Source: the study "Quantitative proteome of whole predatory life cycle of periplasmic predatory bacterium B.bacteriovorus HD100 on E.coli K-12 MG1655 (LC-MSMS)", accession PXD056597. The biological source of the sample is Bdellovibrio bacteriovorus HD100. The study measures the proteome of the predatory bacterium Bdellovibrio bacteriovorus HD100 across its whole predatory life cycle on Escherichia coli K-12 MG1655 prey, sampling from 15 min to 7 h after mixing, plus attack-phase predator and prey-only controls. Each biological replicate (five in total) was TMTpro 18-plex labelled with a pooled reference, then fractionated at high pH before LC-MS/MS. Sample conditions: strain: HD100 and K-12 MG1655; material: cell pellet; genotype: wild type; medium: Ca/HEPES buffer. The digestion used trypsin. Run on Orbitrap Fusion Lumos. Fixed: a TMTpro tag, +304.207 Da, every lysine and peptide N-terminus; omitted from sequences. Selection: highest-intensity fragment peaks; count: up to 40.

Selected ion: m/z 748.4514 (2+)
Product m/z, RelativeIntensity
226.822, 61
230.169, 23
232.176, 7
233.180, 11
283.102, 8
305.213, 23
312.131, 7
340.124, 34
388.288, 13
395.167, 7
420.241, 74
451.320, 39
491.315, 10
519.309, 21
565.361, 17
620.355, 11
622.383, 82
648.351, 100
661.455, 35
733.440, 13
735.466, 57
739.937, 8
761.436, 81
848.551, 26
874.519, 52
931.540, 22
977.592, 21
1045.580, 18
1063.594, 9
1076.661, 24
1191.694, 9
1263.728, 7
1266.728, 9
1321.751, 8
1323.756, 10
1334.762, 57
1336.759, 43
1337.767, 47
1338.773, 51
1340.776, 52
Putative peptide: DVEILGNK, near certain
PTMs: only the fixed ones
Elemental formula: C54[13C]14H116N12[15N]4O20
Theoretical neutral mass: 1494.8903 Da
Intensity explained: 58%
Protein match: ABC-type thiamine transport protein, ATP-binding (thiQ, Q6MQ85)
Measured neutral mass: 1494.888 Da
Fragment ions: 648.351 -> b3, 622.383 -> y3, 761.436 -> b4, 420.241 -> b1, 735.466 -> y4, 874.519 -> b5, 451.320 -> y1, 848.551 -> y5, 1076.661 -> y7, 305.213 -> intact tag, 931.540 -> b6, 519.309 -> b2, 977.592 -> y6, 1045.580 -> b7, 565.361 -> y2, 733.440 -> a4, 620.355 -> a3, 491.315 -> a2, 739.937 -> precursor-NH3++